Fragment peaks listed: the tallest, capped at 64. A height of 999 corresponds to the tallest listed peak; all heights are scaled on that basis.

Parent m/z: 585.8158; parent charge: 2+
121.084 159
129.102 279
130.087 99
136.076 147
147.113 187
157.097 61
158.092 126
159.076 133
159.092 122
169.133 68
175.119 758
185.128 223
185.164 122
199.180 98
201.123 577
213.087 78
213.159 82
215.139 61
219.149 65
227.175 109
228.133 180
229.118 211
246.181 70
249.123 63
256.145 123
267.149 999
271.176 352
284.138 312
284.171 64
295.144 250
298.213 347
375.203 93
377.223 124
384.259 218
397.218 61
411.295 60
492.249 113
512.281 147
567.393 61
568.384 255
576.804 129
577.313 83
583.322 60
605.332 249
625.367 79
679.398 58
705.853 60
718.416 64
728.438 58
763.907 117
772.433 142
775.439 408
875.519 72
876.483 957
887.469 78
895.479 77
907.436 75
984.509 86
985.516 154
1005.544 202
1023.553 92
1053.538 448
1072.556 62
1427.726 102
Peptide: FFTGILDMVK - 0.99
Mods: none | Elemental formula: C56H87N11O14S | Error: +1.3 ppm | Bond coverage: 9 of 9 | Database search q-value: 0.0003 | Protein: Probable glutamine--tRNA ligase (NEMVEDRAFT_v1g167786, A7S8N2) | Residues: 314-323 | Protein's organism: Nematostella vectensis
Peak annotations:
267.15 a2+
876.48 y8+
775.44 y7+
129.10 y1-H2O+
295.14 b2+
605.33 y5+
1005.54 y9-H2O+
147.11 y1+
512.28 y9++
576.80 prec-H2O++
377.22 y3+
492.25 y4+
130.09 y1-NH3+
1023.55 y9+
907.44 b8-H2O+
246.18 y2+
718.42 y6+

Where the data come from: Organism of origin: Nematostella vectensis. Proteins were proteolysed with trypsin. Mass spectrometer: Q Exactive. Fragment m/z values are singly charged equivalents where a charge could be assigned, and as recorded otherwise.